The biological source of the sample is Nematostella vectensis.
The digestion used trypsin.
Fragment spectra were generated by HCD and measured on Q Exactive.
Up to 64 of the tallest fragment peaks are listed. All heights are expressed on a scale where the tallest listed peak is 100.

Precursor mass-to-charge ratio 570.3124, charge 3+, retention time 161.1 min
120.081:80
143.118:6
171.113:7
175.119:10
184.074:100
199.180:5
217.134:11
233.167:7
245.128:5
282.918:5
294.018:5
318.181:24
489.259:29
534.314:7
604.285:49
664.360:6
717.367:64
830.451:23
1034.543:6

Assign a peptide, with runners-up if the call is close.
VAFLPFGFLIDQWR
ID confidence: high

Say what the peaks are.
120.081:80 Imm-F
143.118:6 a2+
171.113:7 b2+
175.119:10 y1+
184.074:100 n/a
199.180:5 n/a
217.134:11 internal PF-CO
233.167:7 n/a
245.128:5 internal PF
282.918:5 n/a
294.018:5 n/a
318.181:24 b3+
489.259:29 y3+
534.314:7 n/a
604.285:49 y4+
664.360:6 n/a
717.367:64 y5+
830.451:23 y6+
1034.543:6 y8+

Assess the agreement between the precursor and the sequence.
Calculation gives m/z 570.3118, hence an error of +1.0 ppm.

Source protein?
Angiotensin-converting enzyme (NEMVEDRAFT_v1g190941, A7SKY7), residues 902 to 915; the same sequence is also encoded elsewhere (other genes: 1).

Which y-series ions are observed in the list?
y1, y3, y4, y5, y6 and y8.

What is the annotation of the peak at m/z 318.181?
m/z 318.181 = b3+; the first 3 residues (VAF), charge 1+.